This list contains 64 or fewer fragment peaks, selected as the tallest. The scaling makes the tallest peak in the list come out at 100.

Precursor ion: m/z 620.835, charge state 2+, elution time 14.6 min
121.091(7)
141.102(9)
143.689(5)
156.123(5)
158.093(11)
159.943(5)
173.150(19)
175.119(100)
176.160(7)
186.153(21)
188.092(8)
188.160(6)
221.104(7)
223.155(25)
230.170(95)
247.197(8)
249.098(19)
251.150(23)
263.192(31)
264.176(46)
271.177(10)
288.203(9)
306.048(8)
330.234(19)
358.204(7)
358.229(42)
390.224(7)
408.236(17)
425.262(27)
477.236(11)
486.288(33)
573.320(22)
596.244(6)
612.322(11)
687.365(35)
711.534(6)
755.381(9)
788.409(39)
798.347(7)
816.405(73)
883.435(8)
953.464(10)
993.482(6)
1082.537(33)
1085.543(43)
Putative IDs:
1. [TMT6plex]-QQSNEHLR: near certain, 99%
Calculated monoisotopic mass: 1239.6523 Da
Bonds covered: 7 of 7
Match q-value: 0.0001
Protein match: Alpha-actinin-4 (Actn4, P57780)
Taxon: Mus musculus
Precursor neutral mass: 1239.655 Da
Order taken from the database: none
Peak assignments: 175.119 y1; 288.203 y2; 425.262 y3; 755.381 y6; 883.435 y7; 358.229 b1; 486.288 b2; 573.320 b3; 687.365 b4; 816.405 b5; 953.464 b6; 477.236 b6^2; 158.093 y1-NH3; 271.177 y2-NH3; 408.236 y3-NH3; 330.234 a1; 788.409 a5; 612.322 p-NH3^2; 223.155 HL-CO internal; 251.150 HL internal; 230.170 whole tag

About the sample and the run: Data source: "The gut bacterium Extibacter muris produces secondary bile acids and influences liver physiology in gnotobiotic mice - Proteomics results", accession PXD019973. The biological source of the sample is Mus musculus. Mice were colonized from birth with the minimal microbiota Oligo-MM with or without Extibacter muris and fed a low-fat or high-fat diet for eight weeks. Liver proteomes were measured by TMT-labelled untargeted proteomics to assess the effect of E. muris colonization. Sample details: material: liver. Digestion of the proteins employed trypsin. MS/MS acquired on Q Exactive HF.